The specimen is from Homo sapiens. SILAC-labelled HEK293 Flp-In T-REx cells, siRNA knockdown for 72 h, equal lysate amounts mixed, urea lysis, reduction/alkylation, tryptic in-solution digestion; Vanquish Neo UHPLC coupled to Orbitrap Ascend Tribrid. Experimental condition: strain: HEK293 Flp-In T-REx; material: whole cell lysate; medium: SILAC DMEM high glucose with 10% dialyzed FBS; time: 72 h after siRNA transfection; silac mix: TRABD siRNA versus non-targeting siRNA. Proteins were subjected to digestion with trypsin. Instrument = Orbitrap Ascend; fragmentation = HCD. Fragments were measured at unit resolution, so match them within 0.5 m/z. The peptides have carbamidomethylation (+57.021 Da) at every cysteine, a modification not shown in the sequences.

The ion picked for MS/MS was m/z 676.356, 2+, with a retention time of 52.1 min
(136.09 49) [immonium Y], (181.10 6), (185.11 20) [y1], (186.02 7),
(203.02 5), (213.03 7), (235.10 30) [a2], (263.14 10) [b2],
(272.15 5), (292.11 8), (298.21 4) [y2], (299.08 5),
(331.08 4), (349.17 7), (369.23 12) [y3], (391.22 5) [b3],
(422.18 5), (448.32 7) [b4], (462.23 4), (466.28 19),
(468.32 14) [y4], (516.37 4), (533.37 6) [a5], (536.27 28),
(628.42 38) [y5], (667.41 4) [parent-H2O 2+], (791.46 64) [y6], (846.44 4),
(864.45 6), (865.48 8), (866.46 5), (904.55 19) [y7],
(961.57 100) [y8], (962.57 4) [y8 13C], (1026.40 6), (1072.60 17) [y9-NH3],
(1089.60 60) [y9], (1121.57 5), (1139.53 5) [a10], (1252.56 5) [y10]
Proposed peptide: VYQGLYCVAIR[Label:13C(6)15N(4)] (confidence 99%)
Theoretical neutral mass: 1350.6994 Da | Explained intensity: 76% | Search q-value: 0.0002 | Protein: 26S proteasome non-ATPase regulatory subunit 6 (PSMD6, Q15008) | Organism: Homo sapiens | Order taken from the database: none